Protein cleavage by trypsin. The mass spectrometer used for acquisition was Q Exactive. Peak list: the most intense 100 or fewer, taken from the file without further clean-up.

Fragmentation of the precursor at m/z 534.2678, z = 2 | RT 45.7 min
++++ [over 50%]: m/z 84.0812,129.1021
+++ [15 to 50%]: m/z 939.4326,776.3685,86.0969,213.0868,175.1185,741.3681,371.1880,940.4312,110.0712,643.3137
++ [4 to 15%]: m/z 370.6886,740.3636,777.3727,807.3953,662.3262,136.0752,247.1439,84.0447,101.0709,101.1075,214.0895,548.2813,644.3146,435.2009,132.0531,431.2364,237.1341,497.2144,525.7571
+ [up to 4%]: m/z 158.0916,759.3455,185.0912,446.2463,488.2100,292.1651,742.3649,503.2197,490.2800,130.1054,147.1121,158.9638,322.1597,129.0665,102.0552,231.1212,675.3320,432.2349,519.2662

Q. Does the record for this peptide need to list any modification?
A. No, nothing to report.

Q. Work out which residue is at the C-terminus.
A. R = arginine.

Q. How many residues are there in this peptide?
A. Peptide length = 8 residues.

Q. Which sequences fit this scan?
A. KYNNLMER
Match probability: 99%

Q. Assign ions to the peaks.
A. 84.0812 (K-NH3 immonium), 939.4326 (y7+), 776.3685 (y6+), 86.0969 (L/I immonium), 175.1185 (y1+), 940.4312 (y7+ M+1), 777.3727 (y6+ M+1), 662.3262 (y5+), 136.0752 (Y immonium), 84.0447 (E-H2O immonium), 101.1075 (a1+), 548.2813 (y4+), 435.2009 (y3+), 525.7571 (prec-NH3++), 158.0916 (y1-NH3+), 759.3455 (y6-NH3+), 292.1651 (b2+), 503.2197 (b4-NH3+), 102.0552 (E immonium)

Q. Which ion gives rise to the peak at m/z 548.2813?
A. You are looking at y4+ at m/z 548.2813, which corresponds to the last 4 residues (LMER), charge 1+.

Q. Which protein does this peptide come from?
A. Vacuolar transporter chaperone complex subunit 2 (VTC2, P43585), residues 71 to 78.

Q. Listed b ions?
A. b2.

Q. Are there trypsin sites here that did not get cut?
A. Missed cleavages: 1; C-terminal to K1.